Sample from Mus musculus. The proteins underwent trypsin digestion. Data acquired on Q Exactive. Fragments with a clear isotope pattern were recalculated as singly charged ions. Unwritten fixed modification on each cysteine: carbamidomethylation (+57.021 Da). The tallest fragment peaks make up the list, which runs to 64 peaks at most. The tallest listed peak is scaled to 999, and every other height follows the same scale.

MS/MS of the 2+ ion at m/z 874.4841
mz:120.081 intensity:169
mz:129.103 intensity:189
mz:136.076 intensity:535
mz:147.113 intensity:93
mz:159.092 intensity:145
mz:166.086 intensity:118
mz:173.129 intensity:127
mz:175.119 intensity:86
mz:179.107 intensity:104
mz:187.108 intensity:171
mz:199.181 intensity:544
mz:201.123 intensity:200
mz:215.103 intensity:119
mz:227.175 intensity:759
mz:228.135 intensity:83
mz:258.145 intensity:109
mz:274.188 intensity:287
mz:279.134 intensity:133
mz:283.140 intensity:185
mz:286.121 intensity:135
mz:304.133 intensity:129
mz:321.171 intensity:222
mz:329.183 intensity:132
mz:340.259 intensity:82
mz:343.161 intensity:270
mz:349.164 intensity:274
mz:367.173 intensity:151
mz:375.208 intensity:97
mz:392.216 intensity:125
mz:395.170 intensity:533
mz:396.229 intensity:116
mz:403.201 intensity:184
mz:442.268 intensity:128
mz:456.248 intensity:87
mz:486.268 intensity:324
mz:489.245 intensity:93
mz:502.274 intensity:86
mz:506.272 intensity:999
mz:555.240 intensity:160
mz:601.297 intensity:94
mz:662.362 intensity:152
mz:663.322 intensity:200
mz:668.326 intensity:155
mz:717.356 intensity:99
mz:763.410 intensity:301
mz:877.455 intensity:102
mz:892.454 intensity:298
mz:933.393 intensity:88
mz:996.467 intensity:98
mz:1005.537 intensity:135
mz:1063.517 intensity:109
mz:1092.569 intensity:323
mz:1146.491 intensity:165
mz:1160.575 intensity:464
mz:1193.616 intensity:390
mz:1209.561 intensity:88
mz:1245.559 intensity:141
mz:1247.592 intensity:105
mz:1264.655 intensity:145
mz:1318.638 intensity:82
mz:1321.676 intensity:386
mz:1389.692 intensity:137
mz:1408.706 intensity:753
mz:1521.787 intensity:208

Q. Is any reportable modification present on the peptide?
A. Modifications to report: none.

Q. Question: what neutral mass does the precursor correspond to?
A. 1746.954 Da, the result of (m/z minus 1.00728) times 2.

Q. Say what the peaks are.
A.
166.09: y1
506.27: y4
662.36: y6
763.41: y7
892.45: y8
1005.54: y9
1092.57: y10
1193.62: y11
1264.66: y12
1321.68: y13
1408.71: y14
1521.79: y15
227.18: b2
340.26: b3
489.25: y4-NH3
199.18: a2
173.13: int(IS-CO)
201.12: int(IS)
258.15: int(ISG)
329.18: int(ISGA)
120.08: immonium F

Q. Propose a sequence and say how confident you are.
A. LLISGATSLETGVPSRF - confident

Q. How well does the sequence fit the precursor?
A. The m/z should be 874.4831 in theory, so the error is +1.2 ppm.

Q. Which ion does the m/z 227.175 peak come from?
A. Peak at m/z 227.175, assigned b2: the first 2 residues (LL), charge 1+.

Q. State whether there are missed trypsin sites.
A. 1 missed, following R16.